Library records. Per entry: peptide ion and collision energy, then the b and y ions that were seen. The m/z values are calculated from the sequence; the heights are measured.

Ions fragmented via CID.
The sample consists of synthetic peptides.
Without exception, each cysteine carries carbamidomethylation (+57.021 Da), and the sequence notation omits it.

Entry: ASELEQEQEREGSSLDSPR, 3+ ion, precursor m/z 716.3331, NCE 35
272.172 3 y2
288.119 5 b3
359.204 16 y3
381.193 1 y7²⁺
401.203 8 b4
474.231 30 y4
530.246 9 b5
552.276 25 y10²⁺
587.315 22 y5
600.778 18 b10²⁺
616.797 16 y11²⁺
658.304 9 b6
665.299 35 b11²⁺
674.347 28 y6
680.826 35 y12²⁺
693.810 19 b12²⁺
737.326 18 b13²⁺
745.348 35 y13²⁺
761.379 19 y7
780.842 9 b14²⁺
787.347 7 b7
809.377 65 y14²⁺
818.400 24 y8
837.384 12 b15²⁺
873.898 100 y15²⁺
894.898 18 b16²⁺
915.405 7 b8
930.440 73 y16²⁺
938.414 4 b17²⁺
947.443 10 y9
986.940 2 b18²⁺
994.961 27 y17²⁺
1038.477 2 y18²⁺
1044.448 8 b9
1200.549 2 b10

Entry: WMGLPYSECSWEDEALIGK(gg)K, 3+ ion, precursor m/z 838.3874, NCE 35
318.127 7 b2
375.149 16 b3
389.251 1 y2
446.272 10 y3
488.233 17 b4
558.798 1 y9²⁺
559.356 8 y4
585.285 1 b5
651.838 1 y10²⁺
672.440 5 y5
695.354 2 y11²⁺
743.477 5 y6
748.349 5 b6
775.369 6 y12²⁺
872.520 3 y7
883.407 5 y14²⁺
964.423 1 b8
964.938 4 y15²⁺
987.547 4 y8
1070.007 7 y17²⁺
1098.518 100 y18²⁺
1116.589 3 y9
1164.038 6 y19²⁺
1184.025 2 b19²⁺
1211.486 1 b10

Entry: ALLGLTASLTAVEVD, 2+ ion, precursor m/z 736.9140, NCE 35
233.113 7 y2
298.213 4 b3
362.156 18 y3
461.224 7 y4
468.318 18 b5
532.261 18 y5
569.366 14 b6
633.309 39 y6
640.403 14 b7
727.435 100 b8
746.393 7 y7
833.425 14 y8
840.519 18 b9
904.462 14 y9
941.567 11 b10
1005.510 18 y10
1012.604 7 b11
1111.672 46 b12
1175.615 7 y12
1240.715 54 b13

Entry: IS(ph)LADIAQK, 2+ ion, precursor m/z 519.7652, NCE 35
275.171 13 y2
281.090 39 b2
287.663 2 y5²⁺
323.182 1 y6²⁺
346.208 54 y3
379.724 22 y7²⁺
394.174 15 b3
459.293 74 y4
463.223 4 y8²⁺
465.211 26 b4
574.320 75 y5
580.238 44 b5
645.357 100 y6
693.322 6 b6
758.441 84 y7
764.359 3 b7
892.418 8 b8
925.439 48 y8

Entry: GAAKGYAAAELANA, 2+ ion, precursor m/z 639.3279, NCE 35
200.103 2 b3
204.098 18 y2
275.135 12 y3
310.164 1 b7²⁺
328.198 5 b4
381.201 2 b9²⁺
385.219 8 b5
388.219 22 y4
445.722 20 b10²⁺
502.264 87 b11²⁺
517.262 35 y5
537.783 65 b12²⁺
539.780 6 y11²⁺
548.283 26 b6
575.299 18 y12²⁺
588.299 27 y6
594.804 65 b13²⁺
610.817 23 y13²⁺
619.320 33 b7
659.336 14 y7
690.357 58 b8
730.373 14 y8
761.394 71 b9
890.437 93 b10
893.436 3 y9
950.458 6 y10
1003.521 55 b11
1074.558 100 b12
1078.553 2 y11
1149.590 1 y12

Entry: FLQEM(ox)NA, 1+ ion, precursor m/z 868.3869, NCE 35
351.133 11 y3
389.218 5 b3
480.176 14 y4
518.261 29 b4
608.234 38 y5
665.296 73 b5
721.319 21 y6
779.339 100 b6

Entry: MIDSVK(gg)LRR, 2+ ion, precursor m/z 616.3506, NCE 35
175.119 2 y1
245.132 2 b2
343.725 1 y4²⁺
360.159 1 b3
393.259 2 y5²⁺
436.775 100 y6²⁺
444.304 1 y3
447.191 2 b4
494.288 9 y7²⁺
529.295 1 b8²⁺
550.830 4 y8²⁺
686.442 2 y4
1057.582 10 b8

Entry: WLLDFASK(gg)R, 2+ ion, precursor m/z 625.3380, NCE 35
175.119 1 y1
288.167 3 y4²⁺
300.171 44 b2
361.701 6 y5²⁺
413.255 14 b3
417.257 9 y2
419.214 5 y6²⁺
475.756 14 y7²⁺
504.289 36 y3
528.282 26 b4
532.298 12 y8²⁺
538.282 8 b8²⁺
575.326 60 y4
675.350 9 b5
722.394 41 y5
746.387 17 b6
833.419 7 b7
837.421 64 y6
950.505 100 y7
1063.589 6 y8
1075.557 8 b8

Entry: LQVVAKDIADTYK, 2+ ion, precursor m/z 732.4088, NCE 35
242.150 42 b2
310.176 21 y2
341.218 39 b3
355.690 6 y6²⁺
411.224 52 y3
413.203 3 y7²⁺
440.287 21 b4
469.787 6 b9²⁺
511.324 21 b5
526.251 9 y4
527.301 12 b10²⁺
562.303 3 y10²⁺
577.824 9 b11²⁺
597.288 24 y5
611.838 61 y11²⁺
639.419 15 b6
659.356 9 b12²⁺
675.867 30 y12²⁺
710.372 82 y6
754.446 9 b7
825.399 61 y7
867.530 12 b8
938.567 18 b9
953.494 58 y8
1024.531 100 y9
1053.594 61 b10
1123.599 94 y10
1154.642 6 b11
1222.668 58 y11
1317.705 27 b12

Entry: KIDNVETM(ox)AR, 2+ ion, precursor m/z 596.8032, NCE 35
175.119 5 y1
242.186 8 b2
246.156 6 y2
350.187 1 b6²⁺
357.213 30 b3
393.191 5 y3
418.700 6 y7²⁺
471.256 4 b4
474.229 4 b8²⁺
476.214 2 y8²⁺
494.239 34 y4
509.747 4 b9²⁺
532.756 10 y9²⁺
570.325 21 b5
623.282 76 y5
699.367 14 b6
722.350 22 y6
800.415 2 b7
836.393 60 y7
947.450 2 b8
951.420 100 y8
1018.487 9 b9
1064.504 51 y9

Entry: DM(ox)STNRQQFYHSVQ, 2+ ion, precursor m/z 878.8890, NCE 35
470.236 25 y4
633.299 13 y5
644.275 2 b10²⁺
653.818 6 y10²⁺
704.342 12 y11²⁺
712.804 63 b11²⁺
721.293 8 b6
747.858 75 y12²⁺
756.320 100 b12²⁺
780.367 15 y6
805.854 94 b13²⁺
821.376 60 y13²⁺
849.352 8 b7
908.426 2 y7
977.411 15 b8
1036.485 2 y8
1124.479 29 b9
1192.586 2 y9
1287.542 54 b10
1424.601 8 b11

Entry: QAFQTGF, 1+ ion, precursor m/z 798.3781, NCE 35
324.155 9 y3
347.171 24 b3
452.214 44 y4
475.230 64 b4
576.278 80 b5
599.282 87 y5
633.299 100 b6

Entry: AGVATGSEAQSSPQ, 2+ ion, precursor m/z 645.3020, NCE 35
228.134 9 b3
244.129 71 y2
299.171 3 b4
331.161 16 y3
418.193 17 y4
457.241 5 b6
544.273 7 b7
546.252 26 y5
617.289 22 y6
673.315 5 b8
744.352 17 b9
746.332 3 y7
833.364 5 y8
872.411 38 b10
890.385 12 y9
959.443 40 b11
991.433 24 y10
1046.475 100 b12
1062.470 21 y11